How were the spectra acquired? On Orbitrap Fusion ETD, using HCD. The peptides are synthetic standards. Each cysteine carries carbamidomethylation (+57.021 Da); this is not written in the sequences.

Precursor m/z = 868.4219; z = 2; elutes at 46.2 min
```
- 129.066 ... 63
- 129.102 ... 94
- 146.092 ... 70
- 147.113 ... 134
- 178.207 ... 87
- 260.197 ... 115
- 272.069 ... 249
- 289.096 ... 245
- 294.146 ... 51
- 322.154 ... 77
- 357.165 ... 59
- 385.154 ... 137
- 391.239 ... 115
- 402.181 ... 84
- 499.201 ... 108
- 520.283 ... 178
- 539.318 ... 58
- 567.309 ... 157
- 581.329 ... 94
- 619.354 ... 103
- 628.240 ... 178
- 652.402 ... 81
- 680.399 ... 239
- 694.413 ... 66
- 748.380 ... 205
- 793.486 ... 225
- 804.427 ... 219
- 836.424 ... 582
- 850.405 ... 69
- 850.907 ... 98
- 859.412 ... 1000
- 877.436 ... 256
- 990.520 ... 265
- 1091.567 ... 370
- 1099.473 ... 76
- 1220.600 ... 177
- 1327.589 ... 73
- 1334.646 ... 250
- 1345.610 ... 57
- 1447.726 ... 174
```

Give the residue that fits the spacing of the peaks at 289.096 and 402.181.
A residue mass of 113.084, that of leucine or isoleucine (L/I), matches the observed gap of 113.085.

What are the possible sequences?
QCLNETLEEVEMLK (prob. 90%)

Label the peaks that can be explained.
* 859.412 = b7
* 1091.567 = y9
* 990.520 = y8
* 877.436 = y7
* 1334.646 = y11
* 272.069 = b2-17
* 289.096 = b2
* 748.380 = y6
* 628.240 = b5-17
* 520.283 = y4
* 1220.600 = y10
* 1447.726 = y12
* 385.154 = b3-17
* 147.113 = y1
* 260.197 = y2
* 391.239 = y3
* 499.201 = b4-17
* 619.354 = y5
* 129.102 = y1-18
* 402.181 = b3
* 1099.473 = b9-18
* 1327.589 = b11-18
* 1345.610 = b11

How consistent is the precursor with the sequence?
The mass error is +7.2 ppm, as the calculated m/z is 868.4157.

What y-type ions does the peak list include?
y1, y2, y3, y4, y5, y6, y7, y8, y9, y10, y11 and y12.

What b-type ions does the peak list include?
b2, b3, b7 and b11.

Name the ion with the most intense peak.
Peak at m/z 859.412, assigned b7: the first 7 residues (QCLNETL), charge 1+.